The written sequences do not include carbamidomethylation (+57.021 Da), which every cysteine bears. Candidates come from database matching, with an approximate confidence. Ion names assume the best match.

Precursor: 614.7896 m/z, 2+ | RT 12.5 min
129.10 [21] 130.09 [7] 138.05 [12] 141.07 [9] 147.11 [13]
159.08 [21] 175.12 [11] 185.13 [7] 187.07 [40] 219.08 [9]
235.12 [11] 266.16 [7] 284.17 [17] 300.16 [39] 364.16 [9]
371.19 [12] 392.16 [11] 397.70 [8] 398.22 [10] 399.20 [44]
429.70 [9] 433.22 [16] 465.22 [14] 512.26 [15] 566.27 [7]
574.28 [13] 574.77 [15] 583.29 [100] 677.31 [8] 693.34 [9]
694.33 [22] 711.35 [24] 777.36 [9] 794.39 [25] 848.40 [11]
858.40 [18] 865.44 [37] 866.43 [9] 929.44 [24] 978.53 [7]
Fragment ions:
m/z 129.10: y1-H2O
m/z 130.09: y1-NH3
m/z 147.11: y1
m/z 159.08: a2
m/z 185.13: int. IA
m/z 187.07: b2
m/z 219.08: int. AM(ox)
m/z 266.16: y2-H2O
m/z 284.17: y2
m/z 300.16: b3
m/z 371.19: b4
m/z 397.70: y7-CH4SO^2
m/z 398.22: y3
m/z 429.70: y7^2
m/z 433.22: y8-CH4SO^2
m/z 465.22: y8^2
m/z 512.26: y4
m/z 566.27: y5-NH3
m/z 583.29: y5
m/z 694.33: y6-NH3
m/z 711.35: y6
m/z 794.39: y7-CH4SO
Best match: GEIAM(ox)QANNHK - firm
Elemental formula: C49H81N17O18S; Theoretical neutral mass: 1227.5666 Da; Explained intensity: 63%; Protein match: Neuroendocrine convertase 1 (PCSK1, P29120); Protein positions: 214-224; Organism: Homo sapiens; Residues the ladder does not order: G1-E2

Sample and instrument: The analysed material came from Homo sapiens. Sample details: clinical group: histologically normal; time: fetal; material: gut; extract: basic reversed-phase peptide fractionation; method: basic reversed-phase fractionation, LTQ Orbitrap Elite; fraction: 12. For these spectra the fragmentation method was HCD.